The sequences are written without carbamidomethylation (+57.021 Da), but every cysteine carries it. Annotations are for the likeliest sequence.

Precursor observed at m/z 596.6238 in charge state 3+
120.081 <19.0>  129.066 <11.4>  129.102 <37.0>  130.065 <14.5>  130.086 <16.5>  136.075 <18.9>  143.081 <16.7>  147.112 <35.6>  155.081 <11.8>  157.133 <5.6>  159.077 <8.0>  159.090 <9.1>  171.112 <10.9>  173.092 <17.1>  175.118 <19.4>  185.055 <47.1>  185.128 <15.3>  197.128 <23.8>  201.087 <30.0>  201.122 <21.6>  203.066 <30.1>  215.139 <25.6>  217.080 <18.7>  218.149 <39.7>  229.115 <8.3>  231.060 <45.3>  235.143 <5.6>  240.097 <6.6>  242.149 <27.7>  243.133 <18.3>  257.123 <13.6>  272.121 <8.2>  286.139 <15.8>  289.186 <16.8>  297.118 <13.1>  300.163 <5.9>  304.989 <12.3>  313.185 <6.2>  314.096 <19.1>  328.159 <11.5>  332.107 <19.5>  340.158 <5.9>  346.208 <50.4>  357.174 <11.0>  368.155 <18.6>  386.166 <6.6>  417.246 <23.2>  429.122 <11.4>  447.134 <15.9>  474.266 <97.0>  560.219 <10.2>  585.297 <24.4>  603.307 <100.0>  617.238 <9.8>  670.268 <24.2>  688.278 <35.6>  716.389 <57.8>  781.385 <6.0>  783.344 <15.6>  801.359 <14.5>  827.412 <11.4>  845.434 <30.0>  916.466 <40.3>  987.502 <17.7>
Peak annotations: 147.112 y1, 218.149 y2, 289.186 y3, 346.208 y4, 417.246 y5, 474.266 y6, 603.307 y7, 716.389 y8, 845.434 y9, 916.466 y10, 987.502 y11, 231.060 b2, 332.107 b3, 447.134 b4, 560.219 b5, 617.238 b6, 688.278 b7, 801.359 b8, 129.102 y1-H2O, 130.086 y1-NH3, 201.122 y2-NH3, 585.297 y7-H2O, 314.096 b3-H2O, 429.122 b4-H2O, 670.268 b7-H2O, 783.344 b8-H2O, 203.066 a2, 129.066 int(GA), 143.081 int(AA), 157.133 int(AL-CO), 171.112 int(LG), 173.092 int(AE-CO), 185.128 int(AL), 201.087 int(AE), 215.139 int(EI-CO), 217.080 int(DT), 242.149 int(LGA), 243.133 int(EI), 257.123 int(GAGA), 272.121 int(AAE), 286.139 int(DLG), 313.185 int(GALA), 357.174 int(DLGA)
Peptide: DDTDLGALAAEIEGAGAAK - 0.99
Modified residues: none | Chemical formula: C74H122N20O31 | Calculated mass: 1786.8585 Da | Intensity explained: 80% | Neutral mass: 1786.850 Da | Order not shown by the fragments: none

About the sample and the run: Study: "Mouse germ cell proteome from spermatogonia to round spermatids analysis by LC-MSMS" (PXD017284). Sampled organism(s): Mus musculus. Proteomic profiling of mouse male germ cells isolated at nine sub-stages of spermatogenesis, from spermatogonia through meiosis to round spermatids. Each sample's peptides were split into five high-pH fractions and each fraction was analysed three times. Sample conditions: material: male germ cells; fraction: fraction 1. Digested with trypsin. The instrument was Q Exactive HF, and the fragmentation method was HCD.